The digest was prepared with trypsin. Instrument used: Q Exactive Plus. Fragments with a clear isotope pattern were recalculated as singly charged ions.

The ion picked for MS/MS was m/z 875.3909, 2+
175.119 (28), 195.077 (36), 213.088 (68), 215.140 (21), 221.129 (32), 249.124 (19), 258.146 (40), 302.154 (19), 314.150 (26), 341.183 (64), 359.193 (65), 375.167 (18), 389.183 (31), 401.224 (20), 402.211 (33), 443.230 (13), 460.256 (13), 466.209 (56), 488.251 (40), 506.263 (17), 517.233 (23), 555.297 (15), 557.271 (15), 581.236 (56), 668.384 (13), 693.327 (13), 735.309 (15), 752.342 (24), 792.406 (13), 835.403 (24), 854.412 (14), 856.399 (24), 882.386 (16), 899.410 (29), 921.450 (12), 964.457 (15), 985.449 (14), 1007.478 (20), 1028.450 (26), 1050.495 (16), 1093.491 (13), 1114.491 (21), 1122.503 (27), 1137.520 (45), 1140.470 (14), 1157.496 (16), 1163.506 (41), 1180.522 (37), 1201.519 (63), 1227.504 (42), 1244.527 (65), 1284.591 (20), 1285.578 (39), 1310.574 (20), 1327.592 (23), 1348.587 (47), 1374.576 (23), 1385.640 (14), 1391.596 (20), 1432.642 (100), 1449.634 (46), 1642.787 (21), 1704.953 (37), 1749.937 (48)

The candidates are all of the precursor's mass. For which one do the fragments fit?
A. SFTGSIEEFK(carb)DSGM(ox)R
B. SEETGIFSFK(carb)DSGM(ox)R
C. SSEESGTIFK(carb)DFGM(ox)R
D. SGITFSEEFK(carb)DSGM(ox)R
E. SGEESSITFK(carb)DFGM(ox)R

D fits best.

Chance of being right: 90%
Marked peaks: 359.193 b4+, 1244.527 y10+, 341.183 b4-H2O+, 581.236 y5+, 466.209 y4+, 1227.504 y10-NH3+, 488.251 b5-H2O+, 258.146 b3+, 1180.522 y10-CH4SO+, 402.211 y4-CH4SO+, 899.410 y7+, 175.119 y1+, 1028.450 y8+, 752.342 y6+, 835.403 y7-CH4SO+, 1327.592 y11-CH4SO+, 1374.576 y11-NH3+, 1284.591 b11+, 1391.596 y11+, 506.263 b5+, 882.386 y7-NH3+, 1157.496 y9+, 964.457 y8-CH4SO+, 735.309 y6-NH3+, 1140.470 y9-NH3+, 1093.491 y9-CH4SO+